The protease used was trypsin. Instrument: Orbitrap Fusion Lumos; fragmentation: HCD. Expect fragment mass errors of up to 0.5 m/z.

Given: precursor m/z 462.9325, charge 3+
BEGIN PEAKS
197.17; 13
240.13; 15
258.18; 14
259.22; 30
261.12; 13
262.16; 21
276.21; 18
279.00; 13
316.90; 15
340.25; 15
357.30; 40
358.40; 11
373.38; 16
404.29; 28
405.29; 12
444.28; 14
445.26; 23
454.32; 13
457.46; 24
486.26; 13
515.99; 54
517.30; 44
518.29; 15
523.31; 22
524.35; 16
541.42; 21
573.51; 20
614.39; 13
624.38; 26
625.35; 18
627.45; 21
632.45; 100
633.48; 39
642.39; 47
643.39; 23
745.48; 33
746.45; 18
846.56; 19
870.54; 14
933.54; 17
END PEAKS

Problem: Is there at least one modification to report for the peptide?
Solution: No modification to report.

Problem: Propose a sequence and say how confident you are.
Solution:
#1 KIDPSTLDLKEK (near certain)

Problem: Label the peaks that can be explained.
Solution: 276.21 y2+; 404.29 y3+; 517.30 y4+; 632.45 y5+; 316.90 y5++; 745.48 y6+; 373.38 y6++; 846.56 y7+; 933.54 y8+; 515.99 y9++; 573.51 y10++; 357.30 b3+; 454.32 b4+; 541.42 b5+; 642.39 b6+; 870.54 b8+; 258.18 y2-H2O+; 614.39 y5-H2O+; 340.25 b3-NH3+; 523.31 b5-H2O+; 624.38 b6-H2O+; 259.22 y2-NH3+ or y4++; 358.40 b3+ M+1; 518.29 y4+ M+1; 633.48 y5+ M+1; 643.39 b6+ M+1; 746.45 y6+ M+1

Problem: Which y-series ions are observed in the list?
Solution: y2, y3, y4, y5, y6, y7, y8, y9 and y10.

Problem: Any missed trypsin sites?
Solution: 2 missed, following K1 and K10.

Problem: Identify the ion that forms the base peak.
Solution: The signal at m/z 632.45 corresponds to y5+, namely the last 5 residues (DLKEK), charge 1+.

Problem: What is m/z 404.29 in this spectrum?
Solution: m/z: 404.29 | Ion: y3+ | Description: the last 3 residues (KEK), charge 1+